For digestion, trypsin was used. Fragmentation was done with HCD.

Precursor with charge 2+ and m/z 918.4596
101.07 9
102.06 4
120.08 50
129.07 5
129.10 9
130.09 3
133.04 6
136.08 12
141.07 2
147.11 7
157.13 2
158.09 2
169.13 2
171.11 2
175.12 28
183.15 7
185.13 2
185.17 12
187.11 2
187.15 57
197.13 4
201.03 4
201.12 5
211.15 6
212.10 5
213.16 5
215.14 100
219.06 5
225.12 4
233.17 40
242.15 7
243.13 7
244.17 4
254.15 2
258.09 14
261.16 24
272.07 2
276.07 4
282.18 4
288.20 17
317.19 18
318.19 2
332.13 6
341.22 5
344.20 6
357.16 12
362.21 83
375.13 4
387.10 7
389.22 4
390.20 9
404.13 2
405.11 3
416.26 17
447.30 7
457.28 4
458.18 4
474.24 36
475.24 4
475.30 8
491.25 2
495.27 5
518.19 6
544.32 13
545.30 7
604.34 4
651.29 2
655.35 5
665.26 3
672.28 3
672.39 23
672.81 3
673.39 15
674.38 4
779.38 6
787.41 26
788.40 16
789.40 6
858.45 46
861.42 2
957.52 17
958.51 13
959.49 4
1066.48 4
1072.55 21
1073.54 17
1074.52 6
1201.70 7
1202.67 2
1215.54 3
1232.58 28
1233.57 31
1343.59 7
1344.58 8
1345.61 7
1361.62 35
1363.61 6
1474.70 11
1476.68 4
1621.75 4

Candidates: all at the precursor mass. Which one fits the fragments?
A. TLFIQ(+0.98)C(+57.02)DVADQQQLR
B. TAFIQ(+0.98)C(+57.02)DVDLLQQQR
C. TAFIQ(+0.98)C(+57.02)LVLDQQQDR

Option A: TLFIQ(+0.98)C(+57.02)DVADQQQLR. Series b and y, matched ions: 14 for A, 1 for B and 1 for C.

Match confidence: 99%
What each peak is:
* 101.07 = imm. Q
* 120.08 = imm. F
* 133.04 = imm. C(cam)
* 158.09 = y1-NH3
* 171.11 = VA internal
* 175.12 = y1
* 187.15 = a2
* 197.13 = b2-H2O
* 215.14 = b2
* 233.17 = LF-CO internal
* 242.15 = QL internal
* 243.13 = IQ(+0.98) internal
* 261.16 = LF internal
* 276.07 = C(+57.02)D internal
* 288.20 = y2
* 344.20 = b3-H2O
* 362.21 = b3
* 375.13 = C(+57.02)DV internal
* 390.20 = FIQ(+0.98) internal
* 405.11 = Q(+0.98)C(+57.02)D internal
* 416.26 = y3
* 457.28 = b4-H2O
* 544.32 = y4
* 604.34 = b5
* 655.35 = y5-NH3
* 787.41 = y6
* 858.45 = y7
* 957.52 = y8
* 1072.55 = y9
* 1215.54 = y10-NH3
* 1232.58 = y10
* 1344.58 = y11-NH3
* 1361.62 = y11
* 1474.70 = y12